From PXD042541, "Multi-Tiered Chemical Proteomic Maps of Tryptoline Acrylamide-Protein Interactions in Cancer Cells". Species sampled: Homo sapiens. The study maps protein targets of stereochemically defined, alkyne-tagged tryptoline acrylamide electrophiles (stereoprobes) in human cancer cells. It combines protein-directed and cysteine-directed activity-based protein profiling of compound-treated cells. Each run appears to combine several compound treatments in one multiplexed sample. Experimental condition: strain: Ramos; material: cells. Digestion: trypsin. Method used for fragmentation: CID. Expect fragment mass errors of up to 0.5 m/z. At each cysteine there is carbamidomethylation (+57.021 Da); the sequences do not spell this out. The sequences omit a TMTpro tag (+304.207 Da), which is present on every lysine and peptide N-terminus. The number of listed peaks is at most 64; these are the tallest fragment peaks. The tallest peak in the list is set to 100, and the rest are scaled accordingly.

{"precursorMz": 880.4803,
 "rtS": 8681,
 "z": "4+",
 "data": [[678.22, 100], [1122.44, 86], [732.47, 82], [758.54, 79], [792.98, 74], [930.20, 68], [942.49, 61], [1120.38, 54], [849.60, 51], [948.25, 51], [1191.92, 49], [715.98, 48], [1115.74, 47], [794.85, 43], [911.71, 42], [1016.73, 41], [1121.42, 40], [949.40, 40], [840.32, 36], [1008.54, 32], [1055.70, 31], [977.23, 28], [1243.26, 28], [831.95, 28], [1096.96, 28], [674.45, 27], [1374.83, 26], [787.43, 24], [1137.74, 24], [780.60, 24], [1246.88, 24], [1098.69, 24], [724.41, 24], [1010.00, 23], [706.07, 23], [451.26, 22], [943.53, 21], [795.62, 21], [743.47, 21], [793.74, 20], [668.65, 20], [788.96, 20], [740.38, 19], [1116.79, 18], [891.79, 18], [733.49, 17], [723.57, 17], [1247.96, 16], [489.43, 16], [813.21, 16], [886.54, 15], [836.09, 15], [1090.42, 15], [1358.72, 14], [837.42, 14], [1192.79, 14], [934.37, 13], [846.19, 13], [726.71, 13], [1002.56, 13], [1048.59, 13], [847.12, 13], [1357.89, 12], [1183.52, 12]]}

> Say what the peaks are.
y6+ = 674.45; y7+ = 787.43; y8+ = 886.54; y10+ = 1115.74; y11+ = 1246.88; y12+ = 1374.83; y14++ = 813.21; y16+++ = 724.41; y18++ = 1191.92; y18+++ = 794.85; y21+++ = 930.20; b2+ = 489.43; b4+ = 732.47; b6+ = 1008.54; b10++ = 891.79; b11++ = 948.25; b12++ = 1016.73; b12+++ = 678.22; b13+++ = 715.98; b14+++ = 758.54; b16+++ = 840.32; b18+++ = 911.71; b23+++ = 1096.96; y10-NH3+ = 1098.69; b4+ isotope = 733.49; y10+ isotope = 1116.79; y11+ isotope = 1247.96

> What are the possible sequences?
ALQDFEEPDKLHIQMNDVITVIEGR 99%

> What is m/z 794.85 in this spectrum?
m/z 794.85 corresponds to y18+++, i.e. the last 18 residues (PDKLHIQMNDVITVIEGR), charge 3+.

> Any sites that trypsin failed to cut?
Number missed: 1, directly after K10.